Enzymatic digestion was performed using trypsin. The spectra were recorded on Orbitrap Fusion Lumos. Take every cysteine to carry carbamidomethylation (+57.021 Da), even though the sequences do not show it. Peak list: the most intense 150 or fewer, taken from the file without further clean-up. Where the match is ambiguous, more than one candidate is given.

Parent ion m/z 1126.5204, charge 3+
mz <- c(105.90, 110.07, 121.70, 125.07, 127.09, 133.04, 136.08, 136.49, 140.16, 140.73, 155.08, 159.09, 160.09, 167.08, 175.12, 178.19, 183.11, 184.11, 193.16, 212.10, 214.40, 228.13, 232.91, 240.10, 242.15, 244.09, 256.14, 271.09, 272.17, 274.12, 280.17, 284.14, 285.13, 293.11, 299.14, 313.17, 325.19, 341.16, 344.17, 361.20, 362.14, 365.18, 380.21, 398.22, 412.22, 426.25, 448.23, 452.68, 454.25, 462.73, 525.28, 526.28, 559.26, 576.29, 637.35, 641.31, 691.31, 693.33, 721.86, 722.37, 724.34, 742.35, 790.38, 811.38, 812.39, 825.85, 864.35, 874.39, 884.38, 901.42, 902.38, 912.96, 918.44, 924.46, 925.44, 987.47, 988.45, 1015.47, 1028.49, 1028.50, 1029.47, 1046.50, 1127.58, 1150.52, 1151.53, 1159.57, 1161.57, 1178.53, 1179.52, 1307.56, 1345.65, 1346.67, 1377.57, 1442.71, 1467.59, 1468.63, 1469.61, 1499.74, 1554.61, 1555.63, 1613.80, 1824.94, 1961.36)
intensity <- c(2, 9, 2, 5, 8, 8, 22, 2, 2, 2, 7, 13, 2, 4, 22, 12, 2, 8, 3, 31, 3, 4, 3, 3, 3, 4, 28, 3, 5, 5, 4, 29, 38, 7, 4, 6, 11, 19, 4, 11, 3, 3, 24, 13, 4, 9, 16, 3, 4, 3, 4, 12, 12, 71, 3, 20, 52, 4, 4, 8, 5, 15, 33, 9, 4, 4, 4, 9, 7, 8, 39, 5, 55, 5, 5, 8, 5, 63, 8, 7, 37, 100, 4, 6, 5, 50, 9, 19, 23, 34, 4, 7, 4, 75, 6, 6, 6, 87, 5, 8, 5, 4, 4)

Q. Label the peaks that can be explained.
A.
y1 +R: 175.12
y2 +W: 361.20
y3 +S: 448.23
y4 +Q: 576.29
y5 +D: 691.31
y6 +V: 790.38
y7 +Q: 918.44
y8 +Q: 1046.50
y9 +I: 1159.57
y10 +W: 1345.65
y11 +P: 1442.71
y11^2: 721.86
y12 +G: 1499.74
b2 +HF: 285.13
b3 +I: 398.22
b4 +Q: 526.28
b5 +D: 641.31
b6 +T: 742.35
b7 +C: 902.38
b8 +L: 1015.47
b9 +Y: 1178.53
b10 +E: 1307.56
b11 +C: 1467.59
b12 +S: 1554.61
y2-NH3: 344.17
y4-NH3: 559.26
y7-NH3: 901.42
y8-H2O: 1028.49
y8-NH3: 1029.47
b3-H2O: 380.21
b6-H2O: 724.34
b7-H2O: 884.38
a7: 874.39
a8: 987.47
internal GP-CO: 127.09
internal GP: 155.08
internal PN-CO: 184.11
internal PN: 212.10
internal NL: 228.13
internal IQ: 242.15
internal QD: 244.09
internal CL: 274.12
internal PW: 284.14
internal YE: 293.11
internal SPN: 299.14
internal PNL: 325.19
internal GPW: 341.16
internal SPNL: 412.22
internal PWIQ: 525.28
imm(H): 110.07
imm(C(cam)): 133.04
imm(Y): 136.08
imm(W): 159.09
imm(W) iso1: 160.09

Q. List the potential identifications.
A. HFIQDTCLYECSPNLGPWIQQVDQSWR, 99%

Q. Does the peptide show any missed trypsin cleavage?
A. None present.

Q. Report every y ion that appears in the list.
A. y1, y2, y3, y4, y5, y6, y7, y8, y9, y10, y11 and y12.

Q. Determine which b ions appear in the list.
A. b2, b3, b4, b5, b6, b7, b8, b9, b10, b11 and b12.

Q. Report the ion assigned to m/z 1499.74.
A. The ion at m/z 1499.74 is y12, corresponding to the last 12 residues (GPWIQQVDQSWR), charge 1+.